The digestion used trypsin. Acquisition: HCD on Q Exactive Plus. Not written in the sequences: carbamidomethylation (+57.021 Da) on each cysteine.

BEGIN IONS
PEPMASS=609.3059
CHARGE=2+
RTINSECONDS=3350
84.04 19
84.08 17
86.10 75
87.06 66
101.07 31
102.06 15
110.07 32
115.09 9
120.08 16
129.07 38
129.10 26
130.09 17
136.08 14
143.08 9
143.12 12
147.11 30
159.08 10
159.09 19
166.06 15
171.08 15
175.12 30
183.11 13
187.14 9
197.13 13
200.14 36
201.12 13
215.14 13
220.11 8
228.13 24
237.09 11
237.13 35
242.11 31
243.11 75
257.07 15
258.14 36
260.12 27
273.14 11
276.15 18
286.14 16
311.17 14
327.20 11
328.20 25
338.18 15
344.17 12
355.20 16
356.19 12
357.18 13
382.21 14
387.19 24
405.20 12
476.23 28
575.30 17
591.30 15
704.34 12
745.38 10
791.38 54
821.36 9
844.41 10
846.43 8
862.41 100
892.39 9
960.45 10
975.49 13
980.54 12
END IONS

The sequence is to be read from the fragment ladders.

Taking the precursor at m/z 609.3059 with its charge of 2+, we get a neutral mass of 1216.597 Da.

Beginning at water plus a proton (19.018), read the y ions from the C-terminus:
y1 147.11: +128.09 = K
y2 276.15: +129.04 = E
y3 405.20: +129.05 = E
y4 476.23: +71.03 = A
y5 575.30: +99.07 = V
y6 704.34: +129.04 = E
y7 791.38: +87.04 = S
y8 862.41: +71.03 = A
y9 975.49: +113.08 = L/I
MH+ - last y ion: 242.11 = a gap that could be E + L/I, or N + Q

Starting from a proton (1.007), the b series reads from the N-terminus:
b ion 129.07: +128.06 = a gap that could be Q, or A + G
b ion 243.11: +114.04 = N
b ion 356.19: +113.08 = L/I

Putting the steps together: (128.06 Da)NLASEVAEEK. This is not a full sequence. L stands for leucine or isoleucine, which have the same mass.

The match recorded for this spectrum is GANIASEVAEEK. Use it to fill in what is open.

128.06 Da is GA, whose residues add up to 128.059.
Peptide mass: 1216.594 Da (calculated).

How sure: 99%
Interpreted peaks:
84.04	imm. E-H2O
84.08	imm. K-NH3
86.10	imm. L/I
87.06	imm. N
101.07	a2
102.06	imm. E
129.07	b2
129.10	y1-H2O
130.09	y1-NH3
147.11	y1
159.08	internal AS
200.14	internal NI-CO
228.13	internal NI
243.11	b3
258.14	y2-H2O
276.15	y2
328.20	a4
338.18	b4-H2O
356.19	b4
387.19	y3-H2O
405.20	y3
476.23	y4
575.30	y5
704.34	y6
791.38	y7
862.41	y8
975.49	y9